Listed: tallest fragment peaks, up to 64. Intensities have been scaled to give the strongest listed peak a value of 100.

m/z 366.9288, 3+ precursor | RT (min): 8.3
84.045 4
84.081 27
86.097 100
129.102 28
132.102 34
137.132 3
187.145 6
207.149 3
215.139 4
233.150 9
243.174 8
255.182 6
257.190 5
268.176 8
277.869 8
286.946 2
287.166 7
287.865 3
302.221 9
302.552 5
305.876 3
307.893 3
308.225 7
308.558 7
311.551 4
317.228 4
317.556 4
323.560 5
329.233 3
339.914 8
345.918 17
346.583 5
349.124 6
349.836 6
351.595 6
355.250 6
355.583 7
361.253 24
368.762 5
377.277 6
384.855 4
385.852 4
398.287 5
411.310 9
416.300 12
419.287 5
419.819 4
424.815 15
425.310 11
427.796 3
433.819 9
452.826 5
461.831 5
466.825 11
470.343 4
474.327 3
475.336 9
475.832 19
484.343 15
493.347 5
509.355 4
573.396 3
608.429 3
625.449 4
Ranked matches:
1. KRLKVKLTI [99%]
Mods: none
Theoretical neutral mass: 1097.7648 Da
Error: -0.3 ppm
Share of listed intensity explained: 55%
Cleavages seen: 6 of 8
From protein: 60S ribosomal export protein NMD3 (NMD3, Q96D46)
Taxon: Homo sapiens
Residues the ladder does not order: K1-L3
Peak labels:
84.045 4 unassigned
84.081 27 imm K-NH3
86.097 100 imm L/I
129.102 28 unassigned
132.102 34 y1
137.132 3 unassigned
187.145 6 unassigned
207.149 3 unassigned
215.139 4 y2-H2O
233.150 9 y2
243.174 8 unassigned
255.182 6 b4-NH3 2+
257.190 5 unassigned
268.176 8 b2-NH3
277.869 8 unassigned
286.946 2 unassigned
287.166 7 unassigned
287.865 3 unassigned
302.221 9 unassigned
302.552 5 unassigned
305.876 3 unassigned
307.893 3 unassigned
308.225 7 unassigned
308.558 7 unassigned
311.551 4 unassigned
317.228 4 unassigned
317.556 4 unassigned
323.560 5 unassigned
329.233 3 unassigned
339.914 8 unassigned
345.918 17 unassigned
346.583 5 unassigned
349.124 6 unassigned
349.836 6 unassigned
351.595 6 unassigned
355.250 6 unassigned
355.583 7 unassigned
361.253 24 precursor-NH3 3+
368.762 5 b6-NH3 2+
377.277 6 b6 2+
384.855 4 unassigned
385.852 4 unassigned
398.287 5 b3
411.310 9 unassigned
416.300 12 unassigned
419.287 5 unassigned
419.819 4 unassigned
424.815 15 b7-H2O 2+
425.310 11 b7-NH3 2+
427.796 3 unassigned
433.819 9 b7 2+
452.826 5 unassigned
461.831 5 unassigned
466.825 11 unassigned
470.343 4 unassigned
474.327 3 y4
475.336 9 b8-H2O 2+
475.832 19 b8-NH3 2+
484.343 15 b8 2+
493.347 5 unassigned
509.355 4 b4-NH3
573.396 3 y5
608.429 3 b5-NH3
625.449 4 b5

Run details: Organism(s): Homo sapiens. Conditions of this sample: material: kidney tumour tissue; clinical group: renal cell carcinoma; extract: HLA class I immunopeptides (W6/32 immunoprecipitation); fraction: 3. Protease treatment was omitted before the peptides were measured. MS used: Q Exactive HF.